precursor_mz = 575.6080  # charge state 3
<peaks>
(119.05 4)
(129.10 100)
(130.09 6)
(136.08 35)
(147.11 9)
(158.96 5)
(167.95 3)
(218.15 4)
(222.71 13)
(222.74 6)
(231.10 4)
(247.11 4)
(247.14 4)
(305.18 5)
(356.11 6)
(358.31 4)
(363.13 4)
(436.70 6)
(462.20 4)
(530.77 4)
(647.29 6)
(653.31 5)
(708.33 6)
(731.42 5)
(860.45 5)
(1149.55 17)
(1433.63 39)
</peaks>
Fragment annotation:
mz,ion
129.10,y1-18
1433.63,y13
136.08,imm. Y
147.11,y1
708.33,y13-18(2+)
130.09,y1-17
860.45,y8
731.42,y7
305.18,y3
218.15,y2
530.77,y10(2+)
Candidates: {"YKEEDEAEGNRVSAK": 0.99}
Bonds covered: 7 of 14 | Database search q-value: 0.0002 | Protein: Hsp70-like protein (BJF96_g302, A0A2J8E5I6) | Organism: Verticillium dahliae | Precursor neutral mass: 1723.802 Da

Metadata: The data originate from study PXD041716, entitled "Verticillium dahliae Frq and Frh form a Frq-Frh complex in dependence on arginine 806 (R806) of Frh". Sample origin: Verticillium dahliae JR2. Sample conditions: strain: JR2; material: mycelium; medium: simulated xylem medium; time: 2 days; extract: GFP pull-down eluate. The protease used was trypsin. MS instrument: Q Exactive HF. Fragments with a clear isotope pattern were recalculated as singly charged ions.